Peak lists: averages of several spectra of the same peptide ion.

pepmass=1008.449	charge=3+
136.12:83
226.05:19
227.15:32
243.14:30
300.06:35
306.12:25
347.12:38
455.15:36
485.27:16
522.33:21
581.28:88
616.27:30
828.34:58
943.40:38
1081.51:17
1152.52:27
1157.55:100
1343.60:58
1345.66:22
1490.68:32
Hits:
1. FM(ox)ASSSAGPGDQFAYFWITDSC(cam)PHTVK - 0.90
Formula: C136H191N33O42S2
Fragment matches: 347.12 y3 +TVK, 243.14 y4²⁺ +H, 581.28 y5 +P, 828.34 y7 +SC(cam), 943.40 y8 +D, 1157.55 y10 +IT, 1343.60 y11 +W, 1490.68 y12 +F, 227.15 b4²⁺, 455.15 b10²⁺, 1152.52 b12 +DQ, 136.12 imm. Y

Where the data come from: The sample derives from Zea mays. Precursor fragmentation: HCD. Expect fragment mass errors of up to 0.5 m/z.